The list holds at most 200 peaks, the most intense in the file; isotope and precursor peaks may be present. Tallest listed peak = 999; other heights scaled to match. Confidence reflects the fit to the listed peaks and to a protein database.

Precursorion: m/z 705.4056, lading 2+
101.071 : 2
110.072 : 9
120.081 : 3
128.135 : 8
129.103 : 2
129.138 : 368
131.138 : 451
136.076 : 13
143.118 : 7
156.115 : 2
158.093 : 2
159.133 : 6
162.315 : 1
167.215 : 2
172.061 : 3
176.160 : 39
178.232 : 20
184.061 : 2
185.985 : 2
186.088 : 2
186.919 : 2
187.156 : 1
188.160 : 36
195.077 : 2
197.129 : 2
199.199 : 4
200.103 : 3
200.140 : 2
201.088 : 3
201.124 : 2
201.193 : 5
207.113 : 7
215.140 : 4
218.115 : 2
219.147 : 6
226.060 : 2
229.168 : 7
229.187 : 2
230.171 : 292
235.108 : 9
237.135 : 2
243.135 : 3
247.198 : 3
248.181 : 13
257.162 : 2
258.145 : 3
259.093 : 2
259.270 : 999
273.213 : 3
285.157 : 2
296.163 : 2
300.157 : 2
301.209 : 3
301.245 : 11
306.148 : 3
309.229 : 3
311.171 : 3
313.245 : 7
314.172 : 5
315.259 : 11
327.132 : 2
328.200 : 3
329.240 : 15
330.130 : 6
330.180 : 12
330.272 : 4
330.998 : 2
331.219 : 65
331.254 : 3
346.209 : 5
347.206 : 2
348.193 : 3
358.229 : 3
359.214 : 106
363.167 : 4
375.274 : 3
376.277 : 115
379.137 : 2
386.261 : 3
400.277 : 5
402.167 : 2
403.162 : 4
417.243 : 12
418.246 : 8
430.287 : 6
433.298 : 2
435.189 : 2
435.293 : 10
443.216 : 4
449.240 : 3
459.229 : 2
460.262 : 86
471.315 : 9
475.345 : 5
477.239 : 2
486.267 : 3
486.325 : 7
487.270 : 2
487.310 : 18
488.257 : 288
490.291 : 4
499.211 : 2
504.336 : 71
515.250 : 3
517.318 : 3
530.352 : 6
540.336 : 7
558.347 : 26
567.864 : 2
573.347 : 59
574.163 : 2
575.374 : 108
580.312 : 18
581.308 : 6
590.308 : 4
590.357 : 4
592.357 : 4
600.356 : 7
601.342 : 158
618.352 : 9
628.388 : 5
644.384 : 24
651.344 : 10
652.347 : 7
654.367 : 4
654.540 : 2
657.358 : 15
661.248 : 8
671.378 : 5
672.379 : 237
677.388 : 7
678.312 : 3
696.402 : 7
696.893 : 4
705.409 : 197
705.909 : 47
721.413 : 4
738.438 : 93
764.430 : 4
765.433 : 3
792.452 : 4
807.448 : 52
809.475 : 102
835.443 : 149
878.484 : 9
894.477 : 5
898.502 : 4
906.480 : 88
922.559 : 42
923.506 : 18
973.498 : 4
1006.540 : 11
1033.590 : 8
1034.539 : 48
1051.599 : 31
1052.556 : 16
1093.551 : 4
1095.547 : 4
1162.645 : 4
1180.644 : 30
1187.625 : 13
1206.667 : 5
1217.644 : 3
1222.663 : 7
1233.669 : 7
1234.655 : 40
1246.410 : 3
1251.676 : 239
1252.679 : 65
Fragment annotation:
376.277 → y1+ +K[TMT6plex]
504.336 → y2+ +Q
575.374 → y3+ +A
738.438 → y4+ +Y
809.475 → y5+ +A
922.559 → y6+ +I
1051.599 → y7+ +E
359.214 → b1+ +[TMT6plex]-E
488.257 → b2+ +E
601.342 → b3+ +I
672.379 → b4+ +A
835.443 → b5+ +Y
906.480 → b6+ +A
1034.539 → b7+ +Q
486.325 → y2-H2O+
487.310 → y2-NH3+
558.347 → y3-NH3+
721.413 → y4-NH3+
792.452 → y5-NH3+
1033.590 → y7-H2O+
654.367 → b4-H2O+
331.219 → a1+
460.262 → a2+
573.347 → a3+
644.384 → a4+
807.448 → a5+
878.484 → a6+
1006.540 → a7+
696.402 → parent-H2O++
696.893 → parent-NH3++
705.409 → parent++
200.103 → int AQ
207.113 → int AY-CO
215.140 → int EI-CO
235.108 → int AY
243.135 → int EI
296.163 → int EIA-H2O
306.148 → int AYA
314.172 → int EIA
348.193 → int IAY
363.167 → int YAQ
477.239 → int EIAY
101.071 → imm(Q)
136.076 → imm(Y)
230.171 → tag ion
128.135 → reporter ion
129.138 → reporter ion
131.138 → reporter ion
705.909 → parent++ isotope
What it could be:
#1 [TMT6plex]-EEIAYAQK[TMT6plex] - 0.99
Precursor error: -0.1 ppm
Bond coverage: 7 of 7
From protein: RNA polymerase sigma factor SigA (sigA, P06224)
Residues: 119-126

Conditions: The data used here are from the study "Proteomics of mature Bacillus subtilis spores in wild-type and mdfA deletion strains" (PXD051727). The sample analysed here came from Bacillus subtilis PY79. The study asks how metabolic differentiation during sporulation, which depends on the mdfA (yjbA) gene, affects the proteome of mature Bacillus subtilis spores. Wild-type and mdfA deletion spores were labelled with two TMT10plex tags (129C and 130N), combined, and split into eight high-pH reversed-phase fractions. The sample: strain: PY79; material: mature spores; extract: high pH reversed-phase peptide fraction; fraction: 3. Digestion of the proteins employed trypsin. Instrument for these spectra: Orbitrap Fusion.